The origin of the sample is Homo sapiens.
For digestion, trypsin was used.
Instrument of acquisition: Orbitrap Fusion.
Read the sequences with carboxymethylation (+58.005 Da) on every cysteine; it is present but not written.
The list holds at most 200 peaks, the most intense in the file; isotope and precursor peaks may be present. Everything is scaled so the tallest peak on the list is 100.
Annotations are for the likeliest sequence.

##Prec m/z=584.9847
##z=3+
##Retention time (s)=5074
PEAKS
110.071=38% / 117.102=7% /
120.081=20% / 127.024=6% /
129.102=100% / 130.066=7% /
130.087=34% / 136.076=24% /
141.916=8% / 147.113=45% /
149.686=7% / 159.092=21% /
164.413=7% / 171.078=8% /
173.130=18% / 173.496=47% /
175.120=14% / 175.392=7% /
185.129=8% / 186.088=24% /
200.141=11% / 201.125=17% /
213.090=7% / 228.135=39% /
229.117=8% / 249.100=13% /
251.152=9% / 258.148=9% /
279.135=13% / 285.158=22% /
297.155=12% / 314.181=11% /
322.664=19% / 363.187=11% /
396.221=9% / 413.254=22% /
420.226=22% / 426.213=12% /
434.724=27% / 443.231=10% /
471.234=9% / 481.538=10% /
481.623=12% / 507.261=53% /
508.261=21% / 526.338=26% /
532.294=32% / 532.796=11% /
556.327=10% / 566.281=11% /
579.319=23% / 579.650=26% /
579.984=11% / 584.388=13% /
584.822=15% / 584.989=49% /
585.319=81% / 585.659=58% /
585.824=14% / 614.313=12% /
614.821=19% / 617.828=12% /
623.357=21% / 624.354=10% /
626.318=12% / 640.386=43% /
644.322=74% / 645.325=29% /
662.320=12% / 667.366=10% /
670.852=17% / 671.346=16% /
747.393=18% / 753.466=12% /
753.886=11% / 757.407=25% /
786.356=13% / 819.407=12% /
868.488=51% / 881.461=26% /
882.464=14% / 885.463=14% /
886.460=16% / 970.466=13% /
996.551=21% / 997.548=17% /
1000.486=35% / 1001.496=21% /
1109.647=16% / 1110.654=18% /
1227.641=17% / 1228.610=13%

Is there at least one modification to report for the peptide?
Nope.

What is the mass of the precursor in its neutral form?
The neutral mass is 1751.932 Da, from (m/z − 1.00728) × 3.

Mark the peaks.
* 147.113 = y1 +K
* 420.226 = y3 +SW
* 507.261 = y4 +S
* 644.322 = y5 +H
* 322.664 = y5++
* 757.407 = y6 +L
* 885.463 = y7 +Q
* 443.231 = y7++
* 1000.486 = y8 +D
* 1227.641 = y10 +NL
* 614.313 = y10++
* 670.852 = y11++ +I
* 314.181 = b3 +KGQ
* 413.254 = b4 +V
* 526.338 = b5 +I
* 640.386 = b6 +N
* 753.466 = b7 +L
* 868.488 = b8 +D
* 996.551 = b9 +Q
* 1109.647 = b10 +L
* 667.366 = b12++ +HS
* 129.102 = y1-H2O
* 130.087 = y1-NH3
* 626.318 = y5-H2O
* 434.724 = y7-NH3++
* 297.155 = b3-NH3
* 396.221 = b4-NH3
* 623.357 = b6-NH3
* 579.319 = p-NH3+++
* 584.989 = p+++
* 186.088 = int(GQ)
* 200.141 = int(QV-CO)
* 228.135 = int(QV)
* 251.152 = int(LH)
* 285.158 = int(GQV)
* 110.071 = immonium H
* 159.092 = immonium W
* 508.261 = y4 isotope
* 579.650 = p-NH3+++ isotope
* 579.984 = p-NH3+++ 2nd isotope
* 585.319 = p+++ isotope
* 585.659 = p+++ 2nd isotope
* 645.325 = y5 isotope
* 886.460 = y7 isotope
* 997.548 = b9 isotope
* 1001.496 = y8 isotope
* 1110.654 = b10 isotope

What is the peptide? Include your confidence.
  KGQVINLDQLHSSWK - high, 99%